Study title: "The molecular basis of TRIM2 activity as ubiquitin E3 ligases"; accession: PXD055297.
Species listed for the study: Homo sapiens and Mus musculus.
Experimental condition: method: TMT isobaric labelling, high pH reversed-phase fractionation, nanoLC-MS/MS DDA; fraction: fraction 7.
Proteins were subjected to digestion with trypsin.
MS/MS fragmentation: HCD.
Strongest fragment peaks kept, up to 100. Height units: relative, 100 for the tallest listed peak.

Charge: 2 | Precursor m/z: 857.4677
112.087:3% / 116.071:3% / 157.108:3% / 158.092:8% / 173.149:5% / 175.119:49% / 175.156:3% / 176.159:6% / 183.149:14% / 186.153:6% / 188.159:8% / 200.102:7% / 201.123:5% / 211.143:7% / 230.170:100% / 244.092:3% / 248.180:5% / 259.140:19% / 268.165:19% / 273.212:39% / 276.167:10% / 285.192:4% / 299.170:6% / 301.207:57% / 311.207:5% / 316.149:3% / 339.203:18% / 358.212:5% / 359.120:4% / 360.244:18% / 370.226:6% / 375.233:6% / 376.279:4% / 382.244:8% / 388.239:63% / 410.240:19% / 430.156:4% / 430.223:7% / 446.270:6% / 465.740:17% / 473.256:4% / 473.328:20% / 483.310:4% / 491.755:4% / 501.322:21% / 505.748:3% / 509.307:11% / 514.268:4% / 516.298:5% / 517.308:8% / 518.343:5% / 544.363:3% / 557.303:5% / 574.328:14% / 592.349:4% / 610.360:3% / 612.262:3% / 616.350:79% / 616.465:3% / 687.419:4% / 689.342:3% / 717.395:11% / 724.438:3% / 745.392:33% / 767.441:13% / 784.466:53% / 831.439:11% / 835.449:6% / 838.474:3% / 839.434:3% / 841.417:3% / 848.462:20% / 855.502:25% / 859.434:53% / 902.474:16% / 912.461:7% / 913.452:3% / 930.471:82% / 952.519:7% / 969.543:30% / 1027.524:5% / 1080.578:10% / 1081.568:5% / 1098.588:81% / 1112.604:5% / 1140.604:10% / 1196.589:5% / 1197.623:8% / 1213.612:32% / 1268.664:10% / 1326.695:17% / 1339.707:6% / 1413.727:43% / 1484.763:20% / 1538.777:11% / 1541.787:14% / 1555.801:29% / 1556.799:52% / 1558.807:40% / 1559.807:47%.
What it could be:
1) (+229.16)-ASIDENAPIGAAVTR [confident]
Mods: a TMT 6/10/11-plex tag on the N-terminus; Calculated mass: 1712.9260 Da; Explained intensity: 78%; Bond coverage: 14 of 14; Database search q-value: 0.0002; From protein: FAT atypical cadherin 1 (Fat1, A0A1L1SQU7); Residues: 471-485; Organism: Mus musculus; Stretches of unproven order: none
Peak labels:
112.09 imm. R-NH3
157.11 y1-H2O
158.09 y1-NH3
175.12 y1
183.15 int PI-CO
200.10 int GAA
201.12 int SI
211.14 int PI
230.17 tag ion
244.09 int EN
259.14 y2-NH3
268.17 int PIG
273.21 a1
276.17 y2
299.17 int GAAV
301.21 b1
316.15 int SID
339.20 int APIG
358.21 y3-NH3
359.12 int DEN
360.24 a2
370.23 b2-H2O
375.23 y3
388.24 b2
410.24 int PIGAA
430.16 int DENA
446.27 y4
473.33 a3
483.31 b3-H2O
501.32 b3
509.31 int PIGAAV
517.31 y5
557.30 y6-NH3
574.33 y6
616.35 b4
687.42 y7
717.40 a5
745.39 b5
767.44 y8-NH3
784.47 y8
831.44 a6
838.47 y9-NH3
841.42 b6-H2O
848.46 precursor-H2O++
855.50 y9
859.43 b6
902.47 a7
912.46 b7-H2O
913.45 b7-NH3
930.47 b7
952.52 y10-NH3
969.54 y10
1027.52 b8
1080.58 y11-H2O
1081.57 y11-NH3
1098.59 y11
1140.60 b9
1196.59 y12-NH3
1197.62 b10
1213.61 y12
1268.66 b11
1326.70 y13
1339.71 b12
1413.73 y14